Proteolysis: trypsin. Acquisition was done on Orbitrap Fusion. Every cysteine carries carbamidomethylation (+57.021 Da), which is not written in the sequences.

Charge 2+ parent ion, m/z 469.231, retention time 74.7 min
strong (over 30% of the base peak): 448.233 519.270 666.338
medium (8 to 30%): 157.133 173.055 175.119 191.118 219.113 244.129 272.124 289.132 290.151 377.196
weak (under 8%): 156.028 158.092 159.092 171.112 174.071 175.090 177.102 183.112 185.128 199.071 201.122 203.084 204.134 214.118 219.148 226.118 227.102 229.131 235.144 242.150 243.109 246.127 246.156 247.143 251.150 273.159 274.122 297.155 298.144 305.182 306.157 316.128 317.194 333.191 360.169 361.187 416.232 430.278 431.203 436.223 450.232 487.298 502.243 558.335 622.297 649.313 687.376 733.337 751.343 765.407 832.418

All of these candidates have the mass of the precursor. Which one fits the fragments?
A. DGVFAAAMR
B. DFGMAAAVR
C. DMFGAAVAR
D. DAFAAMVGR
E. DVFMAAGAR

DGVFAAAMR, listed as A. Series b and y, matched ions: 9 for A, 2 for B, 3 for C, 1 for D and 2 for E.

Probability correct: 99%
Ion assignments:
y1-NH3: 158.092
b2: 173.055
int. AM-CO: 175.090
y1: 175.119
int. FA-CO: 191.118
int. AM: 203.084
int. AAA: 214.118
int. FA: 219.113
int. VF-CO: 219.148
a3: 244.129
int. VF: 247.143
b3: 272.124
int. AAM: 274.122
y2-NH3: 289.132
int. FAA: 290.151
y2: 306.157
y3-NH3: 360.169
int. FAAA: 361.187
y3: 377.196
y4-NH3: 431.203
y4: 448.233
y5-NH3: 502.243
y5: 519.270
y6-NH3: 649.313
y6: 666.338
y7: 765.407